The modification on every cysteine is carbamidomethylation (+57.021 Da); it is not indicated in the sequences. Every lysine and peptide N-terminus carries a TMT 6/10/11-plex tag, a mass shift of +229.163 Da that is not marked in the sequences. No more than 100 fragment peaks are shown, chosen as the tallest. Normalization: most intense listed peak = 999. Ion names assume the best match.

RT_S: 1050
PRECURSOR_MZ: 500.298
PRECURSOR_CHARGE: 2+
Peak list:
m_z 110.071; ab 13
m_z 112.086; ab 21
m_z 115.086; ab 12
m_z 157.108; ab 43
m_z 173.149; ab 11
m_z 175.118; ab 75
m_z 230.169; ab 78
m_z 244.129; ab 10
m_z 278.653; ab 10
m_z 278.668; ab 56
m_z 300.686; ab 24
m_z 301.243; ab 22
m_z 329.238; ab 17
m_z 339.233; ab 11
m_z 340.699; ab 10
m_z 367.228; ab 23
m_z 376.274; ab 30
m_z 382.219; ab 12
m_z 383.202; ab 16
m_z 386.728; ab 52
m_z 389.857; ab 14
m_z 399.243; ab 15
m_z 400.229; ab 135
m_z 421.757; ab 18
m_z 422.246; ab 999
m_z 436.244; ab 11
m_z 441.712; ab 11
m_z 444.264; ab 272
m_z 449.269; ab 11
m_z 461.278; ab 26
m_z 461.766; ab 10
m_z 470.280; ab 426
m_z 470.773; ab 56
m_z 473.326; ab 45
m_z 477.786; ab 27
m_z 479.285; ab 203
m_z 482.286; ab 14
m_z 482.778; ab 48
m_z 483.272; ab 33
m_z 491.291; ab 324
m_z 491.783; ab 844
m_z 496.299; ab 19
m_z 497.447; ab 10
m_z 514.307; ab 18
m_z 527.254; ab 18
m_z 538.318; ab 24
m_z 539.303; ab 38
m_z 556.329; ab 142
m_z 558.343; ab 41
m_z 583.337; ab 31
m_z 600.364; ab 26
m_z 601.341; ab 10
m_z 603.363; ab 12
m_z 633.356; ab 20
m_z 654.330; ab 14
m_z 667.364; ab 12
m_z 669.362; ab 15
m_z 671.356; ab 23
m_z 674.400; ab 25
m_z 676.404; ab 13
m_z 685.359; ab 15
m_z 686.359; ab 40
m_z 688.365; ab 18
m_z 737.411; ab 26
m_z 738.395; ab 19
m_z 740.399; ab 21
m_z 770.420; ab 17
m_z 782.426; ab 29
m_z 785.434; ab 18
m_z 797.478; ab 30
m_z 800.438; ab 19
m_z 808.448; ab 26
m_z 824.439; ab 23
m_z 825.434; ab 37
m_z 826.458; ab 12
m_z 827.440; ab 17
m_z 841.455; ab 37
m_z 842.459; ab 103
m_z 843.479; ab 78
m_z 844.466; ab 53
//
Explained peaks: y1 +R at 175.12, y4 +PGA at 400.23, y5 +R at 556.33, y5(2+) at 278.67, y6 +D at 671.36, b1 +V at 329.24, b2 +D at 444.26, b3 +R at 600.36, y1-H2O at 157.11, y4-H2O at 382.22, y4-NH3 at 383.20, y5-NH3 at 539.30, y6-NH3 at 654.33, b3-NH3 at 583.34, b4-NH3(2+) at 340.70, b5-NH3 at 737.41, b6-NH3 at 808.45, a1 at 301.24, parent-H2O(2+) at 491.29, parent-NH3(2+) at 491.78, immonium R-NH3 at 112.09, tag ion at 230.17
Likeliest peptide: VDRPGAR
Probability: 0.90
From protein: Alpha-methylacyl-CoA racemase (SLC45A2, A0ABI7Y157)
Protein positions: 34-40
Organism: Felis catus
Residues whose order the peaks leave open: P4-A6

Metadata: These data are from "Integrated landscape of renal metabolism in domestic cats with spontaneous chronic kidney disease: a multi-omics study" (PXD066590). Species of origin: Felis catus. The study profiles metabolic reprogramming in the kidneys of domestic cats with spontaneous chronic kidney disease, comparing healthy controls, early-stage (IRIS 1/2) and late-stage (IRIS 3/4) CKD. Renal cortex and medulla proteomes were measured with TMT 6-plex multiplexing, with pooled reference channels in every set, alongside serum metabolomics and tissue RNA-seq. Sample conditions: material: kidney cortex. Digestion of the proteins employed trypsin. Recorded on Orbitrap Fusion Lumos.